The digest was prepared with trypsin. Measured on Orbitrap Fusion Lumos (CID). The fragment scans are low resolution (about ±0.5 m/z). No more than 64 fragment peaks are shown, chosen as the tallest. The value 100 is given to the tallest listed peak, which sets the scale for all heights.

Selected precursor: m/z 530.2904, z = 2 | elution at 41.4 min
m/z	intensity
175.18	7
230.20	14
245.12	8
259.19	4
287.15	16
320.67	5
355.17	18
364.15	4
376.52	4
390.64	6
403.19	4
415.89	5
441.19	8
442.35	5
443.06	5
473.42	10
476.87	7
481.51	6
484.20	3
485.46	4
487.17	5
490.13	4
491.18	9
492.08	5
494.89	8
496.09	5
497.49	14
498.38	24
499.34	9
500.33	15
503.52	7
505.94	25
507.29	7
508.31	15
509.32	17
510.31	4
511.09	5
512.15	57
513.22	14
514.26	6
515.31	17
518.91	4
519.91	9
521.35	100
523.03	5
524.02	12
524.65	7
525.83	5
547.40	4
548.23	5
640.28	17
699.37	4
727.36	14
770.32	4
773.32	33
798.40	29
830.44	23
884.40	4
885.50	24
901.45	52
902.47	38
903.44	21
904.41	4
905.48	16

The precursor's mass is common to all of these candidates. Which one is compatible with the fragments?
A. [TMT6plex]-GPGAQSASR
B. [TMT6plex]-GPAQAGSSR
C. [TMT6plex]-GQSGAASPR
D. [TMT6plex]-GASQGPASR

Answer: A
Count the b and y ions that match: 10 for A, 6 for B, 4 for C and 7 for D.

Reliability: very strong
Fragment ions: 175.18 -> y1, 245.12 -> y2-NH3, 259.19 -> a1, 287.15 -> b1, 403.19 -> y4-NH3, 441.19 -> b3, 512.15 -> b4, 513.22 -> b4 13C, 521.35 -> parent-H2O²⁺, 548.23 -> y5, 640.28 -> b5, 699.37 -> a6, 727.36 -> b6, 773.32 -> y8, 798.40 -> b7, 885.50 -> b8